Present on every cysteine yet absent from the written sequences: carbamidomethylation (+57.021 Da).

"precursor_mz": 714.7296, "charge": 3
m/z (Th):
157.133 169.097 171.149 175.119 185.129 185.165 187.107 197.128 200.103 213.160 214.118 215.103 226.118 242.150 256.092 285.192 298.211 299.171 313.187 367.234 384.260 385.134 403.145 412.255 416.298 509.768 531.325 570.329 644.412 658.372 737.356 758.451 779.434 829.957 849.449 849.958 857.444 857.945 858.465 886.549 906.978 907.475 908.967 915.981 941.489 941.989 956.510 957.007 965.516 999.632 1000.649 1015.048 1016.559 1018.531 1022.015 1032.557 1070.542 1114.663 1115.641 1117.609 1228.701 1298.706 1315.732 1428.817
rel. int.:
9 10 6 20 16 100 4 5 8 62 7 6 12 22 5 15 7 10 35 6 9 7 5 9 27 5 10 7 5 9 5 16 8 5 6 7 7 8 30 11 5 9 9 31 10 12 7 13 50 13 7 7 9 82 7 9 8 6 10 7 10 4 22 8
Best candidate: IVVDGTELSNDLKNIDKIR [0.99]
Formula: C92H160N26O32
Precursor mass error: -1.0 ppm
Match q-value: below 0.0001
Order not shown by the fragments: K17-I18
Annotation: 185.165 is a2, 213.160 is b2, 965.516 is y17^2, 915.981 is y16^2, 858.465 is y15^2, 416.298 is y3, 1315.732 is y11, 175.119 is y1, 758.451 is y6, 957.007 is y17-17^2, 999.632 is y8, 886.549 is y7, 1228.701 is y10, 531.325 is y4, 658.372 is y11^2, 907.475 is y16-17^2, 1428.817 is y12, 779.434 is y13^2, 956.510 is y17-18^2, 849.958 is y15-17^2, 1015.048 is y18^2, 1114.663 is y9, 215.103 is internal VD, 829.957 is y14^2, 403.145 is internal DGTE, 906.978 is y16-18^2, 644.412 is y5, 1298.706 is y11-17, 187.107 is internal VD-28

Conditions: Organisms in this study: Alteromonas macleodii and Ruegeria pomeroyi DSS-3. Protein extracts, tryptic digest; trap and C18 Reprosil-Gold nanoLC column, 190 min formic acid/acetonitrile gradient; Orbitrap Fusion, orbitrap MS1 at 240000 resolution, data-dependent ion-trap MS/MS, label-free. Recorded for this sample: strain: DSS-3; material: cells; medium: glucose + acetate. Digest: trypsin. Instrument for these spectra: Orbitrap Fusion.